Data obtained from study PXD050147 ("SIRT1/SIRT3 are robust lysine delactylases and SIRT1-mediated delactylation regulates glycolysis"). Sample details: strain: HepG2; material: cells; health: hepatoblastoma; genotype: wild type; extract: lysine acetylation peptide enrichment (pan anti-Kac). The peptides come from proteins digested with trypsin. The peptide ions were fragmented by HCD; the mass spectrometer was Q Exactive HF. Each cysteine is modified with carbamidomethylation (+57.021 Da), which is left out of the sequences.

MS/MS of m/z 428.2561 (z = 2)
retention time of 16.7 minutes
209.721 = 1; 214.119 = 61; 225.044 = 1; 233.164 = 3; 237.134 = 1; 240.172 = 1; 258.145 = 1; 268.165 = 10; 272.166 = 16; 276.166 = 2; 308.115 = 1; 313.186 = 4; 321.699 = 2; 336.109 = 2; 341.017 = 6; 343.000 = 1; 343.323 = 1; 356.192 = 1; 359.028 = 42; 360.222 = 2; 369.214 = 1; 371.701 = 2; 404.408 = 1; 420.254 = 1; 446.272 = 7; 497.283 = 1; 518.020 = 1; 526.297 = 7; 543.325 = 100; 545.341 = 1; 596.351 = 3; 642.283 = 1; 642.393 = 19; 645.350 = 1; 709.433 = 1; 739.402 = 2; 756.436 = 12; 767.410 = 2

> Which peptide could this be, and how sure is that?
- VNVPK(ac)TR, very high, 98%

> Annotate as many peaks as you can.
214.119 is b2; 240.172 is int PK(ac)-28; 268.165 is int PK(ac); 272.166 is y4^2; 276.166 is y2; 313.186 is b3; 321.699 is y5^2; 369.214 is int PK(ac)T; 446.272 is y3; 526.297 is y4-17; 543.325 is y4; 642.393 is y5; 739.402 is y6-17; 756.436 is y6

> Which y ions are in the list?
y2, y3, y4, y5 and y6.

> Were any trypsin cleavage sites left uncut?
It has none.

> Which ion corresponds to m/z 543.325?
m/z 543.325 is labelled y4, which refers to the last 4 residues (PKTR), charge 1+.